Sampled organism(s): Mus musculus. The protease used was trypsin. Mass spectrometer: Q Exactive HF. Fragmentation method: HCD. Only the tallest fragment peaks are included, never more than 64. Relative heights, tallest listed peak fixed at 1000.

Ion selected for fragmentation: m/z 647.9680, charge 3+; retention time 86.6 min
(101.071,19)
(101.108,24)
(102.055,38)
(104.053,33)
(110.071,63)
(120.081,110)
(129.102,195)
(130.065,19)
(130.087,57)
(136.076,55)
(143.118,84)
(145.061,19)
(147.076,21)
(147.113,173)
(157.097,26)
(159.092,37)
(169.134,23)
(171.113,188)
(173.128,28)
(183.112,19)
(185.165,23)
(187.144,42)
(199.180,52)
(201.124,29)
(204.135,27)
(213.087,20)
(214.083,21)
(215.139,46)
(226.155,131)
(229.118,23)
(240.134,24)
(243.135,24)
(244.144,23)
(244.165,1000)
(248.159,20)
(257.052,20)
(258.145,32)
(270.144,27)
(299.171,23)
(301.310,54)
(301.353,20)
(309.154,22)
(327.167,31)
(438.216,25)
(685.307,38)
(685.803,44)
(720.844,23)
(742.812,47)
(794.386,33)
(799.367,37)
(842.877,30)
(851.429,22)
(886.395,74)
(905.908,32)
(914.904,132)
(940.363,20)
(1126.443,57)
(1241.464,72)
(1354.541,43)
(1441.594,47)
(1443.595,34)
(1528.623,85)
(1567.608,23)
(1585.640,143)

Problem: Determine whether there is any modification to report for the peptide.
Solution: No, none to report.

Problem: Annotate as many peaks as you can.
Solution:
  101.11 Imm-K
  104.05 Imm-M
  120.08 Imm-F
  129.10 y1-H2O
  130.09 y1-NH3
  143.12 a2
  145.06 internal GS
  147.11 y1
  159.09 Imm-W
  171.11 b2
  173.13 internal SL-CO
  183.11 internal SL-H2O
  201.12 internal SL
  213.09 internal DP
  226.16 y2-H2O
  229.12 internal LD
  240.13 b3-H2O
  244.17 y2
  258.15 b3
  327.17 b4-H2O
  685.31 y11++
  685.80 y11++ iso1
  742.81 y12++
  799.37 y13++
  842.88 y14++
  886.40 y15++
  914.90 y16++

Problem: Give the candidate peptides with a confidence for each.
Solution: LGSSLDWDRACFTMDPK
Reliability: 99%
Next best: none

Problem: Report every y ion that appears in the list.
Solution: y1, y2, y11, y12, y13, y14, y15 and y16.

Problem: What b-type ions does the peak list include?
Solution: b2 and b3.

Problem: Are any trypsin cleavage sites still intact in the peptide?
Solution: No cut occurred after R9, so the count is 1.

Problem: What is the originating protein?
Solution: Valine--tRNA ligase (Vars1, Q9Z1Q9), residues 433 to 449.